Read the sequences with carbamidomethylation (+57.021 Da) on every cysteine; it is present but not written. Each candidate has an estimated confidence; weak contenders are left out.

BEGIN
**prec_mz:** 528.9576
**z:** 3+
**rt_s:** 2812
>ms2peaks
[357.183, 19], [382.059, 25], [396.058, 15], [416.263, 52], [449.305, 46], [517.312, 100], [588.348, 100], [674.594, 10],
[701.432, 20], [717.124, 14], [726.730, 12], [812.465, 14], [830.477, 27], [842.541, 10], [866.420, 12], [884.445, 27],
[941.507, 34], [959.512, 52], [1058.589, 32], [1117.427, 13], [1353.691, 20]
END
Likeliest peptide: GIGEAVVEELATLGAR
Confidence: 0.99
Chemical formula: C68H117N19O24
Monoisotopic mass: 1583.8519 Da
Precursor error: -0.6 ppm
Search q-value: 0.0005
Fragment annotation:
ion	m/z
y(5)	517.312
y(6)	588.348
y(9)	959.512
y(4)	416.263
y(9)-H2O	941.507
y(10)	1058.589
y(8)	830.477
b(9)	884.445
y(7)	701.432
b(4)	357.183
y(8)-H2O	812.465
b(9)-H2O	866.420

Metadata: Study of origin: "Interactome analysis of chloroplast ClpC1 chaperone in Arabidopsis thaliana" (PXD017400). The sample was sourced from Arabidopsis thaliana. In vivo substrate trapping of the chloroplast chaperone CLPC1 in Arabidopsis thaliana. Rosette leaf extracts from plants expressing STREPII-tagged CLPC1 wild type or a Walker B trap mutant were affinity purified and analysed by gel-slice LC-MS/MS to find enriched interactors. Conditions of this sample: material: rosette leaf, StrepTactin affinity eluate. Enzyme used for proteolysis: trypsin. Acquired on Q Exactive.